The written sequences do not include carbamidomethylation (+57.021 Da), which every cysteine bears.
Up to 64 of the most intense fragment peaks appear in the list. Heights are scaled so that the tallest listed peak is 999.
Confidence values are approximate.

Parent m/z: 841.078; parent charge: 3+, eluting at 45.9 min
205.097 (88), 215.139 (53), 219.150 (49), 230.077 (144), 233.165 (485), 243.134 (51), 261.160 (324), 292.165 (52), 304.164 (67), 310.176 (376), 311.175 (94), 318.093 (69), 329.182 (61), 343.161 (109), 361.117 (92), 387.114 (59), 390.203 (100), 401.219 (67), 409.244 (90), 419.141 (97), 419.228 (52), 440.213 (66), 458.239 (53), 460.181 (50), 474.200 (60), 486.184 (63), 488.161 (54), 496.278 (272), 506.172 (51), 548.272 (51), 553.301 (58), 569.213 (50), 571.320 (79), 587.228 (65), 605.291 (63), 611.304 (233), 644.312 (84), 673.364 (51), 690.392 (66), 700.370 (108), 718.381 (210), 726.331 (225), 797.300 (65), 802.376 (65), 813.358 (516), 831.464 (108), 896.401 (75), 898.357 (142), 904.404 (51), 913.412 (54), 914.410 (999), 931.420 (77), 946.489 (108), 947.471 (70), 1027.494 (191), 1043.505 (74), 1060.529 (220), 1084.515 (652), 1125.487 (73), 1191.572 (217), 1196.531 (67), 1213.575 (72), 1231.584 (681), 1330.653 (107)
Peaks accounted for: y2 310.176 | y3 409.244 | y4 496.278 | y5 611.304 | y6 726.331 | y7 813.358 | y8 914.410 | y9 1027.494 | y10 1084.515 | y11 1231.584 | y12 1330.653 | b2 261.160 | b3 390.203 | b5 548.272 | b6 605.291 | b7 718.381 | b8 831.464 | b9 946.489 | b10 1060.529 | b11 1191.572 | y2-H2O 292.165 | y8-H2O 896.401 | y11-H2O 1213.575 | b7-H2O 700.370 | b10-NH3 1043.505 | a2 233.165 | FG internal 205.097 | IT internal 215.139 | DN internal 230.077 | LE internal 243.134 | VFG internal 304.164 | SDD internal 318.093 | SAGL internal 329.182 | IDN internal 343.161 | DNM internal 361.117 | TSDD internal 419.141 | FGIT internal 419.228 | IDNM internal 474.200
Suggested sequence: FLESAGLIDNMVFGITSDDSVYK 99%
Modified residues: none; Intensity explained: 81%; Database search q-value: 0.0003; Neutral mass: 2520.212 Da; Order taken from the database: F1-L2, S4-A5, Y22-K23

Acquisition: The sample comes from Trichuris suis. The study characterises N-glycans of the porcine whipworm Trichuris suis and tests their recognition by lectins, C-reactive protein and infected pig sera using a natural glycan microarray. The deposited LC-MS/MS run is a proteomic identification of a selected SDS-PAGE gel band from worm material. The digesting enzyme was trypsin. Measured on Q Exactive.